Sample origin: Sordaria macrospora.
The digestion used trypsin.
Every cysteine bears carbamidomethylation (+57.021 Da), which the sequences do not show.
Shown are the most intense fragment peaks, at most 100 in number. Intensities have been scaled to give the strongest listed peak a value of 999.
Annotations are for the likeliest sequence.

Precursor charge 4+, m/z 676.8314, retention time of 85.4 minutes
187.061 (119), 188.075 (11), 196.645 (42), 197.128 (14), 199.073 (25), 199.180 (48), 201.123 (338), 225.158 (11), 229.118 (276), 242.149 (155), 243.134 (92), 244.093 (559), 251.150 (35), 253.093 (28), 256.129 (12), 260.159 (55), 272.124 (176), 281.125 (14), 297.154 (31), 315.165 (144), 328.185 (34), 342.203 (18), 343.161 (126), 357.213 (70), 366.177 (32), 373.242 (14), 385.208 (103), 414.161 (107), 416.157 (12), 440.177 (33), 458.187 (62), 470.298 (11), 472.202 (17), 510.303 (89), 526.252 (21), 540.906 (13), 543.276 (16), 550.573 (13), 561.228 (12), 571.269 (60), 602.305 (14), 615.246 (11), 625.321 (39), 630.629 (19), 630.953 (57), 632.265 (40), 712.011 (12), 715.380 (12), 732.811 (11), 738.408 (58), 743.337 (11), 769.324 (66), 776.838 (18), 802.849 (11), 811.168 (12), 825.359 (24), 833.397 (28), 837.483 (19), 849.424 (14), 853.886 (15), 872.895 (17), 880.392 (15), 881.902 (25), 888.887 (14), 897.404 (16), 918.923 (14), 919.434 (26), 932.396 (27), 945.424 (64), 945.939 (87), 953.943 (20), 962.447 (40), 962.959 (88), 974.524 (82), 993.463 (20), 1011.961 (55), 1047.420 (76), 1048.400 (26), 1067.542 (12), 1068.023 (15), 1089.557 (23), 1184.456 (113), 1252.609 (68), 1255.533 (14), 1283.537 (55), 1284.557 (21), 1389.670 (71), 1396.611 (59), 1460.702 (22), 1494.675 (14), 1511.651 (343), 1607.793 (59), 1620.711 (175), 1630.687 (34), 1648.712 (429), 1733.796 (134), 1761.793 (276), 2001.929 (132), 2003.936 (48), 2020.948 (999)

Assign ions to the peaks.
242.15 -> y2-H2O, 243.13 -> y2-NH3, 244.09 -> b3, 260.16 -> y2, 272.12 -> int GVD, 315.17 -> a4, 328.19 -> int VDI, 342.20 -> int DII, 343.16 -> b4, 366.18 -> int LDH, 373.24 -> y3, 385.21 -> int GVDI, 414.16 -> int PSND, 416.16 -> int HYD, 440.18 -> b5-H2O, 458.19 -> b5, 510.30 -> y4, 543.28 -> a6, 561.23 -> int PSNDF, 571.27 -> b6, 625.32 -> y5, 632.27 -> int PSNDFA, 712.01 -> y18+++, 738.41 -> y6, 837.48 -> y7, 918.92 -> y15++, 953.94 -> y16-NH3++, 962.45 -> y16++, 974.52 -> y8, 1067.54 -> y18++, 1089.56 -> y9, 1252.61 -> y10, 1389.67 -> y11, 1460.70 -> y12, 1607.79 -> y13, 2003.94 -> y17-NH3, 2020.95 -> y17

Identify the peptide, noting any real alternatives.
{"DAGVDIIPSNDFAHYDHVLDHIQL": "99%"}

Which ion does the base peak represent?
The ion y17 accounts for m/z 2020.948: the last 17 residues (PSNDFAHYDHVLDHIQL), charge 1+.

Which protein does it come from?
5-methyltetrahydropteroyltriglutamate--homocysteine S-methyltransferase (SMACR_05345, A0A8S8ZWH3), residues 52 to 75.

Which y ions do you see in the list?
y2, y3, y4, y5, y6, y7, y8, y9, y10, y11, y12, y13, y15, y16, y17 and y18.